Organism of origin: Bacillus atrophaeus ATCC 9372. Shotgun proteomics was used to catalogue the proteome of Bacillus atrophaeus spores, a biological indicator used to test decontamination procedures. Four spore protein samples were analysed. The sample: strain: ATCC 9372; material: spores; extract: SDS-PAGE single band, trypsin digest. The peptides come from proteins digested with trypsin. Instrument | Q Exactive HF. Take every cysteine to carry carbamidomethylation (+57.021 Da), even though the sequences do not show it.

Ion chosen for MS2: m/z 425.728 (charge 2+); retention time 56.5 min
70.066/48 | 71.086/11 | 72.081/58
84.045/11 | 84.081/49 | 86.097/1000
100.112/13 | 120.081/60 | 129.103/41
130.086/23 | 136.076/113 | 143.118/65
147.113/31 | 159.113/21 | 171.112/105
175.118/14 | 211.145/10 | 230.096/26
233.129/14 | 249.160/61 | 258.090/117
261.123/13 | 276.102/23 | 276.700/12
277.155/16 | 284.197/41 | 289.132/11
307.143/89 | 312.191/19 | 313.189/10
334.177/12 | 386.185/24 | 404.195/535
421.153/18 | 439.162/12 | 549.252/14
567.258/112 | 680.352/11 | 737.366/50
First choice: LGLYPCK (99%)
Formula: C39H63N9O10S
Intensity explained: 90%
Bond coverage: 6 of 6
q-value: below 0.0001
Species: Bacillus atrophaeus
Precursor neutral mass: 849.441 Da
Residues the ladder does not order: none
Matched peaks: 86.097 is immonium L/I, 404.195 is y3, 258.090 is int(PC), 136.076 is immonium Y, 567.258 is y4, 171.112 is b2, 307.143 is y2, 143.118 is a2, 249.160 is int(LY-CO), 737.366 is y6, 84.081 is immonium K-NH3, 70.066 is immonium P, 284.197 is b3, 129.103 is y1-H2O, 147.113 is y1, 230.096 is int(PC-CO), 386.185 is y3-H2O, 130.086 is y1-NH3, 421.153 is int(YPC), 277.155 is int(LY), 549.252 is y4-H2O, 233.129 is int(YP-CO), 261.123 is int(YP), 334.177 is int(GLY), 289.132 is y2-H2O